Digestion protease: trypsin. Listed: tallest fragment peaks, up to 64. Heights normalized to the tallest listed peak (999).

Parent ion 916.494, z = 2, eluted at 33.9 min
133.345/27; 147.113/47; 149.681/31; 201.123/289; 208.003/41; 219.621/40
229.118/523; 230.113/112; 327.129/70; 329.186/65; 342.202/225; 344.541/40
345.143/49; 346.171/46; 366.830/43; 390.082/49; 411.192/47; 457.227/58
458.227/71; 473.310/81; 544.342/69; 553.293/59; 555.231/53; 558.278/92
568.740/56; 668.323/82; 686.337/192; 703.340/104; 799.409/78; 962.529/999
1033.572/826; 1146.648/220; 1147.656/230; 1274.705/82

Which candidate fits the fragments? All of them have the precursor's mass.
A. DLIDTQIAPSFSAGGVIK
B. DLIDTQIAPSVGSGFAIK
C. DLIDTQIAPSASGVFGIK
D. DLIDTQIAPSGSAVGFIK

Final answer: A, DLIDTQIAPSFSAGGVIK. Series b and y, matched ions: 13 for A, 11 for B, 11 for C and 11 for D.

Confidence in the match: 0.99
Fragment annotation:
  147.113 y1
  201.123 a2
  229.118 b2
  230.113 TQ internal
  327.129 DTQ-H2O internal
  342.202 b3
  345.143 DTQ internal
  457.227 b4
  458.227 IDTQ internal
  473.310 y5
  544.342 y6
  558.278 b5
  668.323 b6-H2O
  686.337 b6
  799.409 b7
  962.529 y10
  1033.572 y11
  1146.648 y12
  1147.656 y12 iso1
  1274.705 y13